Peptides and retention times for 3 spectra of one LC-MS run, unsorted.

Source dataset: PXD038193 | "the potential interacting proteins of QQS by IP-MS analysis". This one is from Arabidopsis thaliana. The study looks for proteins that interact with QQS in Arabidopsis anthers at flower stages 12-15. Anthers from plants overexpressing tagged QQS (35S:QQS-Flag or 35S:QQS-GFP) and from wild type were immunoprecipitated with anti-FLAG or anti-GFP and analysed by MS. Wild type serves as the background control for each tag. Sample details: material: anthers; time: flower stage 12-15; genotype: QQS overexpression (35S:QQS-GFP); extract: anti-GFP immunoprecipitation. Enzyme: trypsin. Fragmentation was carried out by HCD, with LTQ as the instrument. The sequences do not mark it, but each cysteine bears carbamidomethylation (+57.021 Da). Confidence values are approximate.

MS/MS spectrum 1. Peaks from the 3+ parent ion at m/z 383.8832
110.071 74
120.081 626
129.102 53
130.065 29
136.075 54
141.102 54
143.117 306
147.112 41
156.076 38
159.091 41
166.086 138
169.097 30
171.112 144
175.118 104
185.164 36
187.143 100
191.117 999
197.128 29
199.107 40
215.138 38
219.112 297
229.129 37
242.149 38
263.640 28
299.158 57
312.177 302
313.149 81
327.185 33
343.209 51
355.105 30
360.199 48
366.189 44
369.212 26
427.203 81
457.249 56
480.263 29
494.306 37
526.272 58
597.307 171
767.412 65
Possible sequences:
* APTIGIAVDHR | near certain
Peak labels: 110.071 imm. H, 141.102 a2, 169.097 b2, 175.118 y1, 242.149 a3, 263.640 y4++, 299.158 y5++, 312.177 y2, 369.212 int(PTIG), 427.203 y3, 526.272 y4, 597.307 y5, 767.412 y7
Recorded at 28.7 min

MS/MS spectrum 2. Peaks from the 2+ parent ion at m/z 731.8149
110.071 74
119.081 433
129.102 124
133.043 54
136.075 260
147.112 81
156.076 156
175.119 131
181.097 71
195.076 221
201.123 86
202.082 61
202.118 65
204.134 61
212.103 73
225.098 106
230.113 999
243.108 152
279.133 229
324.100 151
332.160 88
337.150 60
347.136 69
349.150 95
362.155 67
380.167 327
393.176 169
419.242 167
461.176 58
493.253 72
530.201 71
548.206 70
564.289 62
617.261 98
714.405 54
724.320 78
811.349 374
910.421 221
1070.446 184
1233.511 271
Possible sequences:
* TQYCVSCAIHSH | near certain
Peak labels: 110.071 imm. H, 133.043 imm. C(cam), 136.075 imm. Y, 156.076 y1, 202.118 a2, 212.103 b2-H2O, 225.098 y2-H2O, 230.113 b2, 243.108 y2, 324.100 int(YC), 347.136 int(CVS), 362.155 y3-H2O, 380.167 y3, 393.176 b3, 493.253 y4, 564.289 y5, 617.261 y10++, 724.320 y6, 811.349 y7, 910.421 y8, 1070.446 y9, 1233.511 y10
Recorded at 17.5 min

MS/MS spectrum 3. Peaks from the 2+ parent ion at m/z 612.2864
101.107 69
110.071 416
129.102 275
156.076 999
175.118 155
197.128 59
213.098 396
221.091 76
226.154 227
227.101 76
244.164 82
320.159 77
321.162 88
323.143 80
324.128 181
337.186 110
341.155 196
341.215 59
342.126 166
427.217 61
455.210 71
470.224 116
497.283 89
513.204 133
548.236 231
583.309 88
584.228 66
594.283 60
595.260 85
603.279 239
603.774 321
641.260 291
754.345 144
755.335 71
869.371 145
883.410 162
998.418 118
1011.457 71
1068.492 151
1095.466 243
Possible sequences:
* KPEDIGAGDQGH | near certain
Peak labels: 101.107 a1, 110.071 imm. H, 156.076 y1, 213.098 y2, 226.154 b2, 227.101 int(PE), 323.143 y3-H2O, 324.128 y3-NH3, 337.186 b3-H2O, 341.155 y3, 342.126 int(PED), 455.210 int(PEDI), 470.224 b4, 513.204 y5, 548.236 y11++, 583.309 b5, 603.279 precursor-H2O++, 603.774 precursor-NH3++, 641.260 y7, 754.345 y8, 869.371 y9, 883.410 b9, 998.418 y10, 1068.492 b11, 1095.466 y11
Recorded at 7.8 min